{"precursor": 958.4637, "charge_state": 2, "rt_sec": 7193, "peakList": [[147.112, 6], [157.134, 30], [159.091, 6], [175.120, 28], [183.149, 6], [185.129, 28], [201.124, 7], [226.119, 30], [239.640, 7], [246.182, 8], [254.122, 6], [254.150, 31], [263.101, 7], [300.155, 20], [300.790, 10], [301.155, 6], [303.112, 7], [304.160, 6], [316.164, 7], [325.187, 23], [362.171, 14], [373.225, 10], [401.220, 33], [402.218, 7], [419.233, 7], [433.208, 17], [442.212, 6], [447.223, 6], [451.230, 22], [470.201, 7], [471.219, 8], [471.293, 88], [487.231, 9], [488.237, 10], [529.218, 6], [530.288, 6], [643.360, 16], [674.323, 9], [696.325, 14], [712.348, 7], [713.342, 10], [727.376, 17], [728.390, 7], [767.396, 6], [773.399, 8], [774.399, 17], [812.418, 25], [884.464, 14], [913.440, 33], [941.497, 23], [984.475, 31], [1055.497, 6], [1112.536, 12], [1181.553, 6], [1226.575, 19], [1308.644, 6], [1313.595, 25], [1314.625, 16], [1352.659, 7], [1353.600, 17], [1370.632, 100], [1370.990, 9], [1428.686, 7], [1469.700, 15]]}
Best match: AIS[+27.9949]FVGSNQAGEYIFER [0.75]; or [+27.9949]-AISFVGSNQAGEYIFER [0.10]; or anything else [0.15]
The fragments leave the site open.
Organism: Rattus norvegicus
Assigned peaks under the best match:
175.120,y1
304.160,y2
451.230,y3
727.376,y5
913.440,y7
984.475,y8
1112.536,y9
1226.575,y10
1370.632,y12
1469.700,y13
185.129,b2
300.155,b3
447.223,b4
1353.600,y12-NH3
157.134,a2
263.101,internal S[+27.9949]F
362.171,internal S[+27.9949]FV

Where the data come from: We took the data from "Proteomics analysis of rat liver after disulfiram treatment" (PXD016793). Sample species: Rattus norvegicus. Conditions of this sample: strain: Sprague-Dawley; material: liver; treatment: disulfiram; dose: 100 mg/kg body weight; medium: standard diet; time: 12 weeks. Proteins were subjected to digestion with trypsin. Peptides were fragmented with HCD and the spectra were recorded on Q Exactive.